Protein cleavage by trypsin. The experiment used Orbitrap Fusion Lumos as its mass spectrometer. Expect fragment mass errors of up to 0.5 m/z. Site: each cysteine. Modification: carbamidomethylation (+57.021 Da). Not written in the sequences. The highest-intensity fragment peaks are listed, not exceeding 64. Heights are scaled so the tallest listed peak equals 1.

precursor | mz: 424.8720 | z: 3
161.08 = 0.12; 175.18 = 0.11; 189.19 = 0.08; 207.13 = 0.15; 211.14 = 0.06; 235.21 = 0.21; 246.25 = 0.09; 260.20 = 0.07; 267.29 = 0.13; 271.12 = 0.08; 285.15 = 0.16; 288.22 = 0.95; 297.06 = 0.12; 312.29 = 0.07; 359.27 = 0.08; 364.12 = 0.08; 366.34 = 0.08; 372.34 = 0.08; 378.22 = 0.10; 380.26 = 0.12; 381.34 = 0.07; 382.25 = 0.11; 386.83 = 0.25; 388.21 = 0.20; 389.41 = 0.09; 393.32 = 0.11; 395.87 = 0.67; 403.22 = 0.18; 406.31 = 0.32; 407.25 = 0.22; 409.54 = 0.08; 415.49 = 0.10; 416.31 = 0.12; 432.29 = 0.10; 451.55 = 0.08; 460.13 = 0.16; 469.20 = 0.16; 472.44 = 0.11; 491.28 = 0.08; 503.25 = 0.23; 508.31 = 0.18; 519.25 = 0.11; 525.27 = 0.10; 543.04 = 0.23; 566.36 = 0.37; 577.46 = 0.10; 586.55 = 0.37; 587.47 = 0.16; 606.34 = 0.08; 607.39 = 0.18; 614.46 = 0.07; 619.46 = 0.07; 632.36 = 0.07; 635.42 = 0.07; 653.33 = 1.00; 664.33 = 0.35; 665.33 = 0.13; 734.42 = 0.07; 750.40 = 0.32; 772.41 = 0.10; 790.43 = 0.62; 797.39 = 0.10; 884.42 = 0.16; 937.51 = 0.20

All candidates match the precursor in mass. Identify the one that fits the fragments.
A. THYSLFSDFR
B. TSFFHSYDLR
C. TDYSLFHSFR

Option B. The b and y ion matches total 2 for A, 12 for B and 5 for C.

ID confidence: 99%
Peak assignments:
161.08	a2
175.18	y1
189.19	b2
271.12	y2-NH3
288.22	y2
386.83	y6-H2O++
395.87	y6++
403.22	y3
469.20	y7++
543.04	y8++
566.36	y4
577.46	y9-H2O++
586.55	y9++
635.42	y5-H2O
653.33	y5
772.41	y6-H2O
790.43	y6
937.51	y7